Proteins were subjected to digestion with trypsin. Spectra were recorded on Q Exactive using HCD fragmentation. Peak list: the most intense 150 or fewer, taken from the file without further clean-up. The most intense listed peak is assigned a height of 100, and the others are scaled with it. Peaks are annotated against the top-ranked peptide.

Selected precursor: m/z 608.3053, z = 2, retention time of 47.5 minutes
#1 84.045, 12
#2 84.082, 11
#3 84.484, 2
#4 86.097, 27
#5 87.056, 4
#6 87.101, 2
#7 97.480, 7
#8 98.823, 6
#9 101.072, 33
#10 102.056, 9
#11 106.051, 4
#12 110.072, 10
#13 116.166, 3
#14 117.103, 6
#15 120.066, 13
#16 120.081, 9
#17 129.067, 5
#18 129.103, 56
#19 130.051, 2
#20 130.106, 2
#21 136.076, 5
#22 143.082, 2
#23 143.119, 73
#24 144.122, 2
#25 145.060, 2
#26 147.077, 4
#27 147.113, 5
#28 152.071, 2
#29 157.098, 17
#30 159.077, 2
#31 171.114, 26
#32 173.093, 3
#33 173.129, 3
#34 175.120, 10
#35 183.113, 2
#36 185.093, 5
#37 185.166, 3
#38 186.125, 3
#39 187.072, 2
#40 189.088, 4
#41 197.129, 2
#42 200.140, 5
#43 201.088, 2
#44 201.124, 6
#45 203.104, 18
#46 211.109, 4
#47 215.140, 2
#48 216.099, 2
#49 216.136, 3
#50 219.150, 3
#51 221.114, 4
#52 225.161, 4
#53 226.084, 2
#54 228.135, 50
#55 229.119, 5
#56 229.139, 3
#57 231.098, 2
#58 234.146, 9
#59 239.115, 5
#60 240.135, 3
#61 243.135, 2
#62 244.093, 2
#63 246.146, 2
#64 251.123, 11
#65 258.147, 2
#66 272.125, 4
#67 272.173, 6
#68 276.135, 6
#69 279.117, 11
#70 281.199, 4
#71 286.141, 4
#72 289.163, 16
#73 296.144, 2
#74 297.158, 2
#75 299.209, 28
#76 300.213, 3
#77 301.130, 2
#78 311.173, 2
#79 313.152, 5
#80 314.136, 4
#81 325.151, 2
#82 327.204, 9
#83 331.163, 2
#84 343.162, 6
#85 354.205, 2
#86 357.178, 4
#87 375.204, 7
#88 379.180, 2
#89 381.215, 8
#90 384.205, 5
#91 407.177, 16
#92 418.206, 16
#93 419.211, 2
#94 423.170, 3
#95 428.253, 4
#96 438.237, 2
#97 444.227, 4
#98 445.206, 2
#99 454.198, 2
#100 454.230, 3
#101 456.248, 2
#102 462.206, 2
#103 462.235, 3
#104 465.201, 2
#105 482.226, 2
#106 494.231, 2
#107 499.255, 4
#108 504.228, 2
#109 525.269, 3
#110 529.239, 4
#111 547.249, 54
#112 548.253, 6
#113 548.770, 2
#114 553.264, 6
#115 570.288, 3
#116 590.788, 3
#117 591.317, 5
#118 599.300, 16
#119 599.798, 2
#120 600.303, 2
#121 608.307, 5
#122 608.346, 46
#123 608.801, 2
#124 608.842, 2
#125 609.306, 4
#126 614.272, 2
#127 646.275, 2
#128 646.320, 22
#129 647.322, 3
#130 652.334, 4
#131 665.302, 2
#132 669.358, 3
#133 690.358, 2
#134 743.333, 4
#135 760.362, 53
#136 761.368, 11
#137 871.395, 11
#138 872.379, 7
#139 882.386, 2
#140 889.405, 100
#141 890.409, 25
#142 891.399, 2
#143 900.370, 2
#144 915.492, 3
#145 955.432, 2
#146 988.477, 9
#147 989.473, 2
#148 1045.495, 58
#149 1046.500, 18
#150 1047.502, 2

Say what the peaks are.
y1 = 175.120, y2 = 289.163, y3 = 418.206, y4 = 547.249, y5 = 646.320, y6 = 760.362, y7 = 889.405, y7^2 = 445.206, y8 = 988.477, b2 = 228.135, b3 = 327.204, b4 = 456.248, b5 = 570.288, b6 = 669.358, y4-H2O = 529.239, y6-NH3 = 743.333, y7-H2O = 871.395, y7-NH3 = 872.379, b2-NH3 = 211.109, b4-H2O = 438.237, b5-NH3 = 553.264, b6-NH3 = 652.334, a2 = 200.140, a3 = 299.209, a4 = 428.253, prec-H2O^2 = 599.300, prec^2 = 608.307, int(VE-CO) = 201.124, int(EN-CO) = 216.099, int(EN-H2O) = 226.084, int(VE) = 229.119, int(EN) = 244.093, int(NVE-H2O) = 325.151, int(NVE) = 343.162, immonium E-H2O = 84.045, immonium L/I = 86.097, immonium N = 87.056, immonium E = 102.056, immonium L/I M+1 = 87.101, b2 M+1 = 229.139, a3 M+1 = 300.213, y3 M+1 = 419.211, y4 M+1 = 548.253, prec-H2O^2 M+1 = 599.798, prec-H2O^2 M+2 = 600.303, y5 M+1 = 647.322, y6 M+1 = 761.368, y7 M+1 = 890.409, y8 M+1 = 989.473

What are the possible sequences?
1. INVENVEENR	0.99

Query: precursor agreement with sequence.
+5.7 ppm, based on a calculated m/z of 608.3018.

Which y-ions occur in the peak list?
y1, y2, y3, y4, y5, y6, y7 and y8.